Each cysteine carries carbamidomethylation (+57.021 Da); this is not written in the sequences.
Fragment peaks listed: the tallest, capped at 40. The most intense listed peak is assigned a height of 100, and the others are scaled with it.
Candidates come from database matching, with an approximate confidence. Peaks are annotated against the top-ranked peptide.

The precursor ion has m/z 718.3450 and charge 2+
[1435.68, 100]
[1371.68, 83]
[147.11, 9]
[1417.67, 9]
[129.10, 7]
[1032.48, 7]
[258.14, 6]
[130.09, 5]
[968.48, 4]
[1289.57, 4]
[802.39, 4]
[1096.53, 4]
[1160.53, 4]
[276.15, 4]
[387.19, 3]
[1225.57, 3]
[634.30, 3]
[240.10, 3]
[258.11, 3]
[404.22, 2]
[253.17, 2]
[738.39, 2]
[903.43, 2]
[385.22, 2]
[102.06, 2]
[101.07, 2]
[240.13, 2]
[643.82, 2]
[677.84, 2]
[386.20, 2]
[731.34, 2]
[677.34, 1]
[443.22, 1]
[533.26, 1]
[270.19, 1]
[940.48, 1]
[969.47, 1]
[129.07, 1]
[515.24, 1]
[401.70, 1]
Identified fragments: 101.07 = Q immonium; 102.06 = E immonium; 129.10 = y1-H2O; 130.09 = y1-NH3; 147.11 = y1; 253.17 = b2-NH3; 258.14 = y2-H2O; 270.19 = b2; 276.15 = y2; 385.22 = b3; 386.20 = y3-H2O; 387.19 = y3-NH3; 401.70 = b7^2; 404.22 = y3; 443.22 = b8-H2O^2; 515.24 = y4-H2O; 533.26 = y4; 634.30 = y5; 731.34 = b6; 738.39 = b7-CH4SO; 802.39 = b7; 903.43 = b8; 968.48 = b9-CH4SO; 1032.48 = b9; 1096.53 = b10-CH4SO; 1160.53 = b10; 1289.57 = b11; 1435.68 = p
Top hit: IRDQM[+15.9949]AATEQEK 99%
Modifications: oxidation on M5; Chemical formula: C57H98N18O23S; Calculated monoisotopic mass: 1434.6773 Da; Explained intensity: 63%; Bonds covered: 8 of 11; Observed mass: 1434.675 Da; Order taken from the database: I1-R2, Q4-A6

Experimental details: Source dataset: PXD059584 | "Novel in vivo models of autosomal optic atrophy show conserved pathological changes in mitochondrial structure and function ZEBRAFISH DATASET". The sample derives from Danio rerio. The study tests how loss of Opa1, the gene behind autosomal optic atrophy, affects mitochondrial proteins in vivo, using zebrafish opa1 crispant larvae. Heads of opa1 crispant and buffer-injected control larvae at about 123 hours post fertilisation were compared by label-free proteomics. Digestion enzyme: trypsin. MS instrument: Q Exactive. Where isotope peaks gave a fragment's charge, it was converted to its singly charged m/z.